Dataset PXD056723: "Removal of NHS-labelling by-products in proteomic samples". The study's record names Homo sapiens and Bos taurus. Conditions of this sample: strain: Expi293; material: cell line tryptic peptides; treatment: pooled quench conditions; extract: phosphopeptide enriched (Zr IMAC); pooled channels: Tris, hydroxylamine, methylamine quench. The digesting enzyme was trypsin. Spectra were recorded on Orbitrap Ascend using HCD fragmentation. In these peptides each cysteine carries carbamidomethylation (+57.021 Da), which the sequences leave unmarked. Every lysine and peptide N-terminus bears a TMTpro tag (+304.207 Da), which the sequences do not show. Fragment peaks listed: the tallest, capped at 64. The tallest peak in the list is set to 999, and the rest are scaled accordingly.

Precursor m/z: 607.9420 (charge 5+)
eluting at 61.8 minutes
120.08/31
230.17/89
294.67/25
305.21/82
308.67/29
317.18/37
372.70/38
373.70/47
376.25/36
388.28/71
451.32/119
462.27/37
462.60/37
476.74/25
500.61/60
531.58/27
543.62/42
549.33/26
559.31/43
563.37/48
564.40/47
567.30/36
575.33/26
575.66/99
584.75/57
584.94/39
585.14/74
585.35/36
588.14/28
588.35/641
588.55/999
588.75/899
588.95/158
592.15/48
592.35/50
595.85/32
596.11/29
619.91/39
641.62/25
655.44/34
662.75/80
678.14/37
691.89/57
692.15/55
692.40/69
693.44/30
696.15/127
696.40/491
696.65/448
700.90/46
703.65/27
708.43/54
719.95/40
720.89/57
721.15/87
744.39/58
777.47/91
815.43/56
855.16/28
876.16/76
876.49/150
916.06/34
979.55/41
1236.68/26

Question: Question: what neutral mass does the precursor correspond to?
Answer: Using (m/z − 1.00728) × 5, the mass is 3034.674 Da.

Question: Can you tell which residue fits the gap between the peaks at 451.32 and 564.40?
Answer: The gap is 113.08, which matches leucine or isoleucine (L/I), residue mass 113.08.

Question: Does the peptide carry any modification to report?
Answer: Yes, it has phosphorylation on S3.

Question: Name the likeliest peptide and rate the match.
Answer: ANS[Phospho]GQAHKDEALKELK
Certainty: 99%

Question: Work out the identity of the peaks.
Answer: y(1) +K 451.32 | y(2) +L 564.40 | y(3) +E 693.44 | y(4)^2 +K 563.37 | y(5)^2 +L 619.91 | y(6)^2 +A 655.44 | y(7)^2 +E 719.95 | y(8)^2 +D 777.47 | y(9)^3 +K 662.75 | y(10)^3 +H 708.43 | b(1) +A 376.25 | b(3)-H3PO4 559.31 | b(5)-H3PO4 744.39 | b(6)-H3PO4 815.43 | b(7)-H3PO4^2 476.74 | precursor-H3PO4^5 588.35 | tag ion 305.21 | precursor-H3PO4^5+i 588.55 | precursor-H3PO4^5+2i 588.75 | precursor-H3PO4^5+3i 588.95

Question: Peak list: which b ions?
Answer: b1.

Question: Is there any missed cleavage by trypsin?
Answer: 2 missed, following K8 and K13.